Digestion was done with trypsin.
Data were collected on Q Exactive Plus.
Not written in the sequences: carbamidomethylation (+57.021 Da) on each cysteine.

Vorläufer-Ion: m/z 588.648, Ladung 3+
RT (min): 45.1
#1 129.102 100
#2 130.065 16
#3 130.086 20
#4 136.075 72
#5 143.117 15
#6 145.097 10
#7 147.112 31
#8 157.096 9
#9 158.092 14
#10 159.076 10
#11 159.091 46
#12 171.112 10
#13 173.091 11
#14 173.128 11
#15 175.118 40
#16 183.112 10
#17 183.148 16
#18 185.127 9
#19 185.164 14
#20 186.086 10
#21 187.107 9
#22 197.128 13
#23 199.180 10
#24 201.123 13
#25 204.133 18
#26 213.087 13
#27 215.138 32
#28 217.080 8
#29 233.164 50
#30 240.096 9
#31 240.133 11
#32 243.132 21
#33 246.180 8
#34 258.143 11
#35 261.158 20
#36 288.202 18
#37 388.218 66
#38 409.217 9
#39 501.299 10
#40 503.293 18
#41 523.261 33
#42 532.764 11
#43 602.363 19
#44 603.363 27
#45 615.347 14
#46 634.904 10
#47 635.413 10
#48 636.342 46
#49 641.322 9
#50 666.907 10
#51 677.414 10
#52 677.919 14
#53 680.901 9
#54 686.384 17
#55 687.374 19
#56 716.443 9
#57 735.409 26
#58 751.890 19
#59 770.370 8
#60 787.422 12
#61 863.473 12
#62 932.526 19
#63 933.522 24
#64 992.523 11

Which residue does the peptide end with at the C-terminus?
Arginine, symbol R.

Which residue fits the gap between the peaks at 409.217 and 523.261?
Delta = 114.044; match: asparagine (N) (residue mass 114.043).

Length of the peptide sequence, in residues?
It has 15 residues.

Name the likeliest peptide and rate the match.
KGSEKEIEQVINSFR, high, 99%

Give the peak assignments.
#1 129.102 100 ?
#2 130.065 16 ?
#3 130.086 20 ?
#4 136.075 72 ?
#5 143.117 15 ?
#6 145.097 10 ?
#7 147.112 31 ?
#8 157.096 9 ?
#9 158.092 14 y1-NH3
#10 159.076 10 ?
#11 159.091 46 ?
#12 171.112 10 ?
#13 173.091 11 ?
#14 173.128 11 ?
#15 175.118 40 y1
#16 183.112 10 ?
#17 183.148 16 ?
#18 185.127 9 ?
#19 185.164 14 ?
#20 186.086 10 ?
#21 187.107 9 ?
#22 197.128 13 ?
#23 199.180 10 ?
#24 201.123 13 ?
#25 204.133 18 ?
#26 213.087 13 ?
#27 215.138 32 ?
#28 217.080 8 ?
#29 233.164 50 ?
#30 240.096 9 ?
#31 240.133 11 ?
#32 243.132 21 ?
#33 246.180 8 ?
#34 258.143 11 ?
#35 261.158 20 ?
#36 288.202 18 ?
#37 388.218 66 ?
#38 409.217 9 y3
#39 501.299 10 ?
#40 503.293 18 ?
#41 523.261 33 y4
#42 532.764 11 ?
#43 602.363 19 ?
#44 603.363 27 ?
#45 615.347 14 ?
#46 634.904 10 ?
#47 635.413 10 ?
#48 636.342 46 y5
#49 641.322 9 b6-H2O
#50 666.907 10 ?
#51 677.414 10 ?
#52 677.919 14 ?
#53 680.901 9 ?
#54 686.384 17 ?
#55 687.374 19 ?
#56 716.443 9 ?
#57 735.409 26 y6
#58 751.890 19 ?
#59 770.370 8 ?
#60 787.422 12 ?
#61 863.473 12 y7
#62 932.526 19 ?
#63 933.522 24 ?
#64 992.523 11 y8